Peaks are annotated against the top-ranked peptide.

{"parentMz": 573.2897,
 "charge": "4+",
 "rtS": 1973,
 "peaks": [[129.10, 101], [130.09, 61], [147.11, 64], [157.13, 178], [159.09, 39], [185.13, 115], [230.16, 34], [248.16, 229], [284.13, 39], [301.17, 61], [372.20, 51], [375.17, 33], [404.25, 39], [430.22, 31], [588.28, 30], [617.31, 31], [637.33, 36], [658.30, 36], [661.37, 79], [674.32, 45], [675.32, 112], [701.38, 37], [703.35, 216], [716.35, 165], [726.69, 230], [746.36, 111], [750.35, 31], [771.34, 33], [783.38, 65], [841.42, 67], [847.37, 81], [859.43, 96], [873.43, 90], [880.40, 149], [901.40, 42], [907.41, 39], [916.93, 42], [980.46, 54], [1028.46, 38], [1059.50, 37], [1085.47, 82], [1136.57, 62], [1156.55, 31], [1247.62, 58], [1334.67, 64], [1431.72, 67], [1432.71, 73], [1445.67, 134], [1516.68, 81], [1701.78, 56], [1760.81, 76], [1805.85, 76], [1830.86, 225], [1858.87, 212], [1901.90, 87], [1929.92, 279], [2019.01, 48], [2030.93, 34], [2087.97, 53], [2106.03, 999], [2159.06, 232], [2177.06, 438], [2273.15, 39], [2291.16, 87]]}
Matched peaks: y1+ at 147.11; y2+ at 248.16; y4+ at 404.25; y6+ at 661.37; y8+ at 873.43; y11+ at 1247.62; y12+ at 1334.67; y13+ at 1431.72; y13++ at 716.35; y16+ at 1805.85; y18+ at 2019.01; y19+ at 2106.03; y20+ at 2177.06; b2+ at 185.13; b8+ at 859.43; b8++ at 430.22; y1-H2O+ at 129.10; y1-NH3+ at 130.09; y19-H2O+ at 2087.97; y20-H2O+ at 2159.06; b8-H2O+ at 841.42; b11-H2O+ at 1156.55; a2+ at 157.13; int(SGR) at 301.17; int(ASGR) at 372.20; imm(W) at 159.09; y13+ isotope at 1432.71
First choice: IASGRPYNPSMSRPDAWGVTK (prob. 0.99)
Chemical formula: C100H156N30O30S; Calculated monoisotopic mass: 2289.1324 Da; Cleavages seen: 12 of 20; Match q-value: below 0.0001; Precursor neutral mass: 2289.130 Da; Residues whose order the peaks leave open: G4-R5, P6-N8, M11-R13, P14-D15, A16-W17, G18-V19

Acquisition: Digestion protease: trypsin.